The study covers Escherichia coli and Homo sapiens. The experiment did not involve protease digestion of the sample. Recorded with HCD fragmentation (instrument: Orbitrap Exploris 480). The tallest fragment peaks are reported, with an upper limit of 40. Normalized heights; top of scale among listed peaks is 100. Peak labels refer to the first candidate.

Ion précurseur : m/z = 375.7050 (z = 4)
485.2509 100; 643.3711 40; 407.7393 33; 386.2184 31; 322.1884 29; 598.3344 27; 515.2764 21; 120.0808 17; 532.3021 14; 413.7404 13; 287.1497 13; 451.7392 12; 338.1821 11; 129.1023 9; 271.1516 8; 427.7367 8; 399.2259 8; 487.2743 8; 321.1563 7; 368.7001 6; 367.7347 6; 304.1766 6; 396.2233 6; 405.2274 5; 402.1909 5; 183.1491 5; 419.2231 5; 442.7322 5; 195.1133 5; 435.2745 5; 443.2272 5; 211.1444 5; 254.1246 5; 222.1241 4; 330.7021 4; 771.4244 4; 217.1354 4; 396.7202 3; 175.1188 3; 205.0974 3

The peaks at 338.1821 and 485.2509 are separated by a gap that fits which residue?
Observed 147.0688, residue mass 147.0684, matched to phenylalanine (F).

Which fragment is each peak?
338.1821 [y2] | 485.2509 [y3] | 598.3344 [y4] | 271.1516 [b2] | 402.1909 [b3] | 515.2764 [b4] | 643.3711 [b5] | 322.1884 [b5²⁺] | 771.4244 [b6] | 386.2184 [b6²⁺] | 451.7392 [b7²⁺] | 321.1563 [y2-NH3] | 254.1246 [b2-NH3] | 442.7322 [b7-H2O²⁺] | 443.2272 [b7-NH3²⁺] | 304.1766 [internal FR] | 120.0808 [imm(F)]

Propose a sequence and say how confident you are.
NRMLKQMLFRY
Conf.: high, 99%